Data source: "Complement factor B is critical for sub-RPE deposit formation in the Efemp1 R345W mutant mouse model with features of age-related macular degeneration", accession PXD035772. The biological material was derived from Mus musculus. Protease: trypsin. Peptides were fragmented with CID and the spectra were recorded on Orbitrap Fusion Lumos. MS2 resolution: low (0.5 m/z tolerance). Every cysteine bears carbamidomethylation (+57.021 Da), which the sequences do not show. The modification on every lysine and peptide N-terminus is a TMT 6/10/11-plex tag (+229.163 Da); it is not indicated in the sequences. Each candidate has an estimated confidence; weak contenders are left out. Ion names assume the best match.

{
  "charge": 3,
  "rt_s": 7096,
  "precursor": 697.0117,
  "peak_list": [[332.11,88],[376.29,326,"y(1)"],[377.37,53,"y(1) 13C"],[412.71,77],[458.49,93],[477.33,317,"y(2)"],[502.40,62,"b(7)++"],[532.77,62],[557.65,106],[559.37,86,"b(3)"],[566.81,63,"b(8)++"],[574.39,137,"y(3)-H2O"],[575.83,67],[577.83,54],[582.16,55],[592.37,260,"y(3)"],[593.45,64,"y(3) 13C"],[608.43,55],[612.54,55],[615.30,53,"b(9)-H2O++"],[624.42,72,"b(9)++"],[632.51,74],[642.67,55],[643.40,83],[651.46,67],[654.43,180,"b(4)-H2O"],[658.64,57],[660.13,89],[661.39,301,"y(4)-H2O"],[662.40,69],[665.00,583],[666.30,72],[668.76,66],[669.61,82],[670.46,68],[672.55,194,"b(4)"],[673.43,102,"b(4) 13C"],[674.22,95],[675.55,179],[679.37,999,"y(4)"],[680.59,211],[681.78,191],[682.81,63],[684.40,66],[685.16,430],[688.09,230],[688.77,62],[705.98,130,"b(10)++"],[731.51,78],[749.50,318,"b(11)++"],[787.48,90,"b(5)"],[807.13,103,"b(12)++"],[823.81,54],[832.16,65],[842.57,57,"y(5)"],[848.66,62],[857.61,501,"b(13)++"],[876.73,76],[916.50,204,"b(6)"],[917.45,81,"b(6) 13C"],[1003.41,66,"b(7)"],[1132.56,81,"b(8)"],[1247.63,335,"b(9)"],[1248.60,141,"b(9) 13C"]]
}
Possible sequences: {"SEILDESEDYSDTK": "99%"}
Mods: only the fixed ones | Theoretical neutral mass: 2088.0152 Da | Backbone bonds with an ion: 11 of 13 | Protein match: Metal transporter CNNM3 (Cnnm3, Q32NY4) | Protein positions: 453-466 | Taxon: Mus musculus | Measured neutral mass: 2088.013 Da